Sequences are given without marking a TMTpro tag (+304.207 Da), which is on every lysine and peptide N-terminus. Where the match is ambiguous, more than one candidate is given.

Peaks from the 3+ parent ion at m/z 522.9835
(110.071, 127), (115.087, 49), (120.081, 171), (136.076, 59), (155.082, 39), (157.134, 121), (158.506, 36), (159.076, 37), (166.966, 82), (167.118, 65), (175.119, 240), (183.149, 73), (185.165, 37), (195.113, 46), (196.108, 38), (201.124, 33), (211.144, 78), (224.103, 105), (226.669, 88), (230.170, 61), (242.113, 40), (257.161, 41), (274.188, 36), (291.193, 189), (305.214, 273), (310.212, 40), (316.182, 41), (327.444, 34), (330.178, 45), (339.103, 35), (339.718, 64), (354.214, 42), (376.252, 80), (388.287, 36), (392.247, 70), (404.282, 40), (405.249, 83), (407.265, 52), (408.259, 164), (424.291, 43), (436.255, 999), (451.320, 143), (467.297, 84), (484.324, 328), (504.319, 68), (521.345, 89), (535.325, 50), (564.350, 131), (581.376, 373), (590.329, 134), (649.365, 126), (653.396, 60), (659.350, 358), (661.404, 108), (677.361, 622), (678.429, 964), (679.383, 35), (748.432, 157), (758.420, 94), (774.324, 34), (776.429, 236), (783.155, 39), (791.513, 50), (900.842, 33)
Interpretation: MPGSVIPPPLVR (0.99)
Precursor mass error: -0.1 ppm
Matched intensity: 77%
Bond coverage: 9 of 11
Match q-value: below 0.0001
From protein: Transcriptional repressor p66-alpha (GATAD2A, Q86YP4)
Organism: Homo sapiens
Order not fixed by the main ion series: P2-G3, P9-L10
Ions assigned:
- b1, 436.255
- y6, 678.429
- b4, 677.361
- y5, 581.376
- b4-H2O, 659.350
- y4, 484.324
- cleaved tag, 305.214
- y1, 175.119
- b5, 776.429
- y5++, 291.193
- a1, 408.259
- a5, 748.432
- b3, 590.329
- y5-NH3, 564.350
- a4, 649.365
- y6-NH3, 661.404
- internal PGS-H2O, 224.103
- b5-H2O, 758.420
- y4-NH3, 467.297
- internal IPPP, 405.249
- internal IP, 211.144
- internal IP-CO, 183.149
- internal PPPLV, 504.319
- internal PP-CO, 167.118
- y6++, 339.718
- internal VIPP, 407.265
- y7, 791.513
- internal PP, 195.113
- y2-NH3, 257.161
- internal VIP, 310.212
- internal PGS, 242.113
- internal PG, 155.082
- y2, 274.188

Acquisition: Sample organism: Homo sapiens. Experimental condition: strain: LNCaP; material: nuclear lysate. For digestion, trypsin was used. Mass spectrometer: Orbitrap Exploris 480. Fragmentation method: HCD.